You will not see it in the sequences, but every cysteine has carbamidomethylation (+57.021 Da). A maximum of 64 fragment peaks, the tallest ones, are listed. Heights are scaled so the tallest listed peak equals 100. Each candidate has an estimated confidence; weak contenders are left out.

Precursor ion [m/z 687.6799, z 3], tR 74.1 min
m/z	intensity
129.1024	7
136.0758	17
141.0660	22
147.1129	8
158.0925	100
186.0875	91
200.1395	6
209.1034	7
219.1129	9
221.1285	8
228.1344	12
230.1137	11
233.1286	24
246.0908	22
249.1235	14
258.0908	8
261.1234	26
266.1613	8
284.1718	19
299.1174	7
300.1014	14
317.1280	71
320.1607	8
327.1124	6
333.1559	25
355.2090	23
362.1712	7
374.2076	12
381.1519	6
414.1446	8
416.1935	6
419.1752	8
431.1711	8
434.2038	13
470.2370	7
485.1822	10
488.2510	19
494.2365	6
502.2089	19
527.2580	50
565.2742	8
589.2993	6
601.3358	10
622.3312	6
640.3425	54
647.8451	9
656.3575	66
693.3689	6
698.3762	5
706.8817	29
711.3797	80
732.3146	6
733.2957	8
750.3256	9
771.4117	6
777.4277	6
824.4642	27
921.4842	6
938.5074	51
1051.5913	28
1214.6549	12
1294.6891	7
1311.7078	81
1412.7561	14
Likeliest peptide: NAMNAFTPYLNLALGDAHK
Est. probability: 99%
PTMs: none
Formula: C92H141N25O27S
Bond coverage: 17 of 18
From protein: 2,3,4,5-tetrahydropyridine-2,6-dicarboxylate N-succinyltransferase (dapD, A0AA86E3B5)
Identified fragments:
158.0925,a2
186.0875,b2
1311.7078,y12
711.3797,y7
317.1280,b3
656.3575,y12^2
640.3425,y6
938.5074,y9
527.2580,y5
706.8817,y13^2
1051.5913,y10
824.4642,y8
261.1234,int. PY
333.1559,int. NAF
233.1286,int. PY-28
355.2090,y3
246.0908,int. MN
502.2089,b5
284.1718,y2
488.2510,int. PYLN
136.0758,Y immonium
300.1014,b3-17
1412.7561,y13
249.1235,int. FT
434.2038,int. NAFT
1214.6549,y11
374.2076,int. PYL
228.1344,int. LN
485.1822,b5-17
601.3358,int. PYLNL
647.8451,y12-17^2
219.1129,int. AF
750.3256,b7
221.1285,int. FT-28
147.1129,y1
266.1613,y2-18
414.1446,b4-17
320.1607,int. AFT
431.1711,b4
733.2957,b7-17
1294.6891,y12-17
470.2370,y4
129.1024,y1-18
299.1174,b3-18
209.1034,int. AH
362.1712,int. TPY
693.3689,y7-18
921.4842,y9-17
732.3146,b7-18
381.1519,int. GDAH
200.1395,int. LN-28
622.3312,y6-18
771.4117,y14-18^2

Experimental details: Organisms in this study: Sulfurospirillum multivorans and Sulfurospirillum cavolei NBRC 109482. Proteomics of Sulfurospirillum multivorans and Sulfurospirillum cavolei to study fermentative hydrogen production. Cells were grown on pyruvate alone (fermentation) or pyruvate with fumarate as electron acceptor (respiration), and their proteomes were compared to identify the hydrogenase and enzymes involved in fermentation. Experimental condition: material: cells; extract: crude extract, short SDS gel cleanup. The digesting enzyme was trypsin. Fragmentation by HCD; spectra measured on Orbitrap Fusion.